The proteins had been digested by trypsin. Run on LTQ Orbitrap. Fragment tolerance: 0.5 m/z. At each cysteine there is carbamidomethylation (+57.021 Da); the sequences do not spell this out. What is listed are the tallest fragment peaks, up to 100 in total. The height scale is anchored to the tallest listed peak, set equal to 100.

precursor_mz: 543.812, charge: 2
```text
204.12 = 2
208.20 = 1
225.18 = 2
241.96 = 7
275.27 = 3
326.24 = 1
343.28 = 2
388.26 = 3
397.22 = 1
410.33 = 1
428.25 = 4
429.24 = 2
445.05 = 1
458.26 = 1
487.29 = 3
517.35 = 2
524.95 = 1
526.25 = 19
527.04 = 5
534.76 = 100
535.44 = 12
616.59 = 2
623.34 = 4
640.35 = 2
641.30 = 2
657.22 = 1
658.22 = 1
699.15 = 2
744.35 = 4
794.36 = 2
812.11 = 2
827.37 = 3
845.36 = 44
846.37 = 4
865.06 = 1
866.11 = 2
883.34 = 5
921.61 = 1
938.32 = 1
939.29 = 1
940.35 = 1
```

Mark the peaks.
204.12 [y2] | 225.18 [b2-17] | 241.96 [b2] | 275.27 [y3] | 388.26 [y4] | 534.76 [precursor-18^2+] | 744.35 [y7] | 827.37 [y8-18] | 845.36 [y8] | 846.37 [y8 iso1] | 883.34 [b8]

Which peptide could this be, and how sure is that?
LQTQEVLAGK
Probability correct: 0.99
Competing matches: -